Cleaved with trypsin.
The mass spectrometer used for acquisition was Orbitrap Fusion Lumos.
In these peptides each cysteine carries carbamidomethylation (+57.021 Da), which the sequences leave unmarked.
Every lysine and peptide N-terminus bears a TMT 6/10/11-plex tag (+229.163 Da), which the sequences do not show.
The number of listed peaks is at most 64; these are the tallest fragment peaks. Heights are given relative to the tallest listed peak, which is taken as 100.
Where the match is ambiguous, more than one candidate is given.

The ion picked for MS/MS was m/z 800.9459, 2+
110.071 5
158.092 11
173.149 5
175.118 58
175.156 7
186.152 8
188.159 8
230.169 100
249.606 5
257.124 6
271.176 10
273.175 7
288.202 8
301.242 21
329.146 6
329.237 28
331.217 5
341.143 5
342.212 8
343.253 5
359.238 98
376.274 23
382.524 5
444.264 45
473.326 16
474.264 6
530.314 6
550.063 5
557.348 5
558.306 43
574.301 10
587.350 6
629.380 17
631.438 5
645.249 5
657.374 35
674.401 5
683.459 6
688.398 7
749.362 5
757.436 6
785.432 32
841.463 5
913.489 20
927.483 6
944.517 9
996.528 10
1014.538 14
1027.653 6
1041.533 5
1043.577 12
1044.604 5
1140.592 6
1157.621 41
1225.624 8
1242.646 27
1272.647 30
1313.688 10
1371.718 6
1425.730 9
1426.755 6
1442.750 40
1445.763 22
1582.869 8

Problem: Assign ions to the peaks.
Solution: y1 (175.118), y2 (288.202), y3 (359.238), y4 (474.264), y5 (587.350), y6 (688.398), y8 (944.517), y9 (1043.577), y10 (1157.621), y11 (1272.647), b1 (329.237), b2 (444.264), b3 (558.306), b4 (657.374), b5 (785.432), b6 (913.489), b7 (1014.538), b9 (1242.646), b10 (1313.688), b11 (1426.755), y1-NH3 (158.092), y2-NH3 (271.176), y3-NH3 (342.212), y8-NH3 (927.483), y10-NH3 (1140.592), b7-H2O (996.528), b9-NH3 (1225.624), a1 (301.242), a3 (530.314), a4 (629.380), a5 (757.436), internal-QQ (257.124), internal-DNV (329.146), whole tag (230.169)

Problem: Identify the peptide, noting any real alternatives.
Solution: VDNVQQTLDALR
Reliability: 99%
Close rivals: none

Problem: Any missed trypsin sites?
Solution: No.

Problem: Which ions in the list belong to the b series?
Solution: b1, b2, b3, b4, b5, b6, b7, b9, b10 and b11.

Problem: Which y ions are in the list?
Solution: y1, y2, y3, y4, y5, y6, y8, y9, y10 and y11.

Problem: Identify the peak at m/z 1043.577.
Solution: m/z 1043.577 is identified as y9, representing the last 9 residues (VQQTLDALR), charge 1+.